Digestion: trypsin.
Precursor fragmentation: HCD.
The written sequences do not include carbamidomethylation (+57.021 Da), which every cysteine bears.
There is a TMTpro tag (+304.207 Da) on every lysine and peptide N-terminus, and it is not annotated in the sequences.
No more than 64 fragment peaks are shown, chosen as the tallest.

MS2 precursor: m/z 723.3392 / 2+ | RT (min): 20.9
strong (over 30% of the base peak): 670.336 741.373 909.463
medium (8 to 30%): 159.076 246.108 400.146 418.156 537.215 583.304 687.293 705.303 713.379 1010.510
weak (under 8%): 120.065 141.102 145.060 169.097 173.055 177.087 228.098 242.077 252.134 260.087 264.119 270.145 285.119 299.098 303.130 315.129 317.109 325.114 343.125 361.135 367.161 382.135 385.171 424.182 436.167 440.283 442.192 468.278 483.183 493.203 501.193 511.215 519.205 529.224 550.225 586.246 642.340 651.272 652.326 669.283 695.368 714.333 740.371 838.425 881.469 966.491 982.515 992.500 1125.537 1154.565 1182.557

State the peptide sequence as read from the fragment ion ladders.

The precursor ion at m/z 723.3392 carries charge 2+, so its neutral mass is 1444.664 Da.

y-ion series, C-terminus onward, starting at 19.018 (water plus a proton):
y1 120.065: +101.047 = T
y2 177.087: +57.022 = G
y3 264.119: +87.032 = S
y5 436.167: +172.048 = a mass that would fit D + G
y6 537.215: +101.048 = T
y8 705.303: +168.088 = a mass that would fit A + P
From the final y ion to the whole peptide (MH+): 740.37 = a stretch of undetermined residues

b ladder, starting at 1.007 for a proton, read from the N-terminus:
b1 468.278: +467.271 = Y with the terminal +304.21
b2 583.304: +115.026 = D
b3 670.336: +87.032 = S
b4 741.373: +71.037 = A
b5 838.425: +97.052 = P
b6 909.463: +71.038 = A
b7 1010.510: +101.047 = T
b8 1125.537: +115.027 = D
b9 1182.557: +57.020 = G
Between the last b ion and the whole peptide (MH+ - H2O): 245.10 = a stretch of undetermined residues

So the match is YDSAPATDGSGT, and its mass works out to 1444.664 Da.

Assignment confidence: 99%
Ion assignments: 120.065 [y1], 177.087 [y2], 264.119 [y3], 436.167 [y5], 537.215 [y6], 705.303 [y8], 468.278 [b1], 583.304 [b2], 670.336 [b3], 741.373 [b4], 838.425 [b5], 909.463 [b6], 1010.510 [b7], 1125.537 [b8], 1182.557 [b9], 159.076 [y2-H2O], 246.108 [y3-H2O], 303.130 [y4-H2O], 418.156 [y5-H2O], 519.205 [y6-H2O], 687.293 [y8-H2O], 652.326 [b3-H2O], 992.500 [b7-H2O], 440.283 [a1], 642.340 [a3], 713.379 [a4], 881.469 [a6], 982.515 [a7], 1154.565 [a9], 714.333 [p-H2O 2+], 141.102 [internal-AP-CO], 145.060 [internal-GS], 169.097 [internal-AP], 173.055 [internal-DG], 242.077 [internal-DGS-H2O], 252.134 [internal-PAT-H2O], 260.087 [internal-DGS], 270.145 [internal-PAT], 317.109 [internal-DGSG], 361.135 [internal-TDGS], 385.171 [internal-PATD], 442.192 [internal-PATDG], 529.224 [internal-PATDGS]